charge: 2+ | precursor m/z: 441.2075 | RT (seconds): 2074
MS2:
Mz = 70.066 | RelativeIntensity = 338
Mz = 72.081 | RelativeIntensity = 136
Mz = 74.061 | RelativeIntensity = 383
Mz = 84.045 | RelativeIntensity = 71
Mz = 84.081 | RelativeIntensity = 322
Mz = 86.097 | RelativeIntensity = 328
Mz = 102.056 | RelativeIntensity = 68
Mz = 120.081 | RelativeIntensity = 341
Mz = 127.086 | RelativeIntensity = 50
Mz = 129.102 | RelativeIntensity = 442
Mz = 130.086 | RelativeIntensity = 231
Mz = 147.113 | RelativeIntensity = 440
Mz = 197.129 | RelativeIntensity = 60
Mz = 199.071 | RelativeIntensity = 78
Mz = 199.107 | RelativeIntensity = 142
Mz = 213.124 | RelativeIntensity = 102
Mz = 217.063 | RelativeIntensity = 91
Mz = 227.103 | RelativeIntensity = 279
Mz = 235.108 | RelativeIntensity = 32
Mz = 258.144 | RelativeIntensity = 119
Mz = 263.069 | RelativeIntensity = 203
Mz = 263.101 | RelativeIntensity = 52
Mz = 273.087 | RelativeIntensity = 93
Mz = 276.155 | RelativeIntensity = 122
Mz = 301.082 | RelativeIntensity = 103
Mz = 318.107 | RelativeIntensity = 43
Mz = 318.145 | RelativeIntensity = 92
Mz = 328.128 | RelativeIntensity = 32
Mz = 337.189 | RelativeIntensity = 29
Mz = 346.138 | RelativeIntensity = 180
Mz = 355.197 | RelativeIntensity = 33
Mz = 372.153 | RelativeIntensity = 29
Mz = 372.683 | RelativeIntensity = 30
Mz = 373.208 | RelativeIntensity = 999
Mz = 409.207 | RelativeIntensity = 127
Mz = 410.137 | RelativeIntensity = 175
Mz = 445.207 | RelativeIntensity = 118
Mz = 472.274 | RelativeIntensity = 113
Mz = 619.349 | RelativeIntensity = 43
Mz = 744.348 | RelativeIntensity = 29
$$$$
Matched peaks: 70.066 immonium P, 72.081 immonium V, 84.045 immonium E-H2O, 84.081 immonium K-NH3, 102.056 immonium E, 120.081 immonium F, 129.102 y(1)-H2O, 130.086 y(1)-NH3, 147.113 y(1), 197.129 int. VP, 199.071 b(2)-CH4SO, 199.107 int. PE-CO, 227.103 int. PE, 235.108 int. DF-CO, 258.144 y(2)-H2O, 263.069 b(2), 263.101 int. DF, 276.155 y(2), 346.138 b(3)-CH4SO, 355.197 y(3)-H2O, 373.208 y(3), 409.207 precursor-CH4SO^2+, 410.137 b(3), 445.207 b(4)-CH4SO, 472.274 y(4), 619.349 y(5)
Possible peptides:
1) M[Oxidation]DFVPEK: 0.99
Mods: oxidation on M1
Protein: Uncharacterized protein (DPMN_026955, A0A9D4LS11)
Position in protein: 1-7

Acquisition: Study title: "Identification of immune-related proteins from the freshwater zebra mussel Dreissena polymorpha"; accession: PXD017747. The sample is from Dreissena polymorpha. The peptides result from digestion with trypsin. The experiment used Q Exactive HF as its mass spectrometer.